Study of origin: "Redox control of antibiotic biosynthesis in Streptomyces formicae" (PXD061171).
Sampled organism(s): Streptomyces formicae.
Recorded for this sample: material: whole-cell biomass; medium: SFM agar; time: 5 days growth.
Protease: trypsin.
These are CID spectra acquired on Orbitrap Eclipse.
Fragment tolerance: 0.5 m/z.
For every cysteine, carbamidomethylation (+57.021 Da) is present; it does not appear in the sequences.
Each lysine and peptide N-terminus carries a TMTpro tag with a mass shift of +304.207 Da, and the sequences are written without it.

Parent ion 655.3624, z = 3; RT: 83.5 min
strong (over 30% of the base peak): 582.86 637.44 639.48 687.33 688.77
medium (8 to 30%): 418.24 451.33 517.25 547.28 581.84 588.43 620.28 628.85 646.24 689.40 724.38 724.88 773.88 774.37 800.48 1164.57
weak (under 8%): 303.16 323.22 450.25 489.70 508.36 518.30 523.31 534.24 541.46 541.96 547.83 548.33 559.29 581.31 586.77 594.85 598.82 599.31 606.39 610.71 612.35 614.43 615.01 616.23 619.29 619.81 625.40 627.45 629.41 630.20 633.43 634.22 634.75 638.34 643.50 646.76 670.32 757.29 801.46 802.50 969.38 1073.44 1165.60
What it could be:
  IIFDQDGAIVAVDQR (99%)
Modifications: only the fixed ones | Theoretical neutral mass: 1963.0699 Da | Mass error: -2.3 ppm | Bonds covered: 6 of 14 | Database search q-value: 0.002 | Protein match: Glycerol kinase (glpK, A0A291Q3S2) | Specificity: one end was not made by the enzyme
Labelled peaks: 582.86 (b8^2), 639.48 (b9^2), 688.77 (b10^2), 687.33 (y6), 588.43 (y5), 724.38 (b11^2), 517.25 (y4), 547.28 (b7^2), 773.88 (y14^2 or b12^2), 418.24 (b1 or y3), 1164.57 (b8), 800.48 (y7), 801.46 (y7 13C), 303.16 (y2), 518.30 (y4 13C), 1165.60 (b8 13C), 670.32 (y6-NH3)